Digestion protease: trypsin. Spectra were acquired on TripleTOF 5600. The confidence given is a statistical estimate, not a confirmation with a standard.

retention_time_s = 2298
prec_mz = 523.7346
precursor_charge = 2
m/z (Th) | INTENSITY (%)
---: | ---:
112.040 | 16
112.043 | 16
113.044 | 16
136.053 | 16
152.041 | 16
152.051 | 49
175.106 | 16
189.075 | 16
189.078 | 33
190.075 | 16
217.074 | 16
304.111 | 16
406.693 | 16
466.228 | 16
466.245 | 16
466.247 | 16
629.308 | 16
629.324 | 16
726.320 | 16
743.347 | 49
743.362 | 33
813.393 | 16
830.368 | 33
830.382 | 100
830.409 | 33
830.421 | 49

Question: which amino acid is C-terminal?
R = arginine.

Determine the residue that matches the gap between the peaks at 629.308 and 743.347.
A gap of 114.039 fits asparagine (N), residue mass 114.043.

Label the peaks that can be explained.
304.111 [b3], 406.693 [y7-18^2], 466.245 [y4], 629.308 [y5], 726.320 [y6-17], 743.347 [y6], 830.382 [y7]

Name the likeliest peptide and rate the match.
SESNYGYAR
Confidence in the match: firm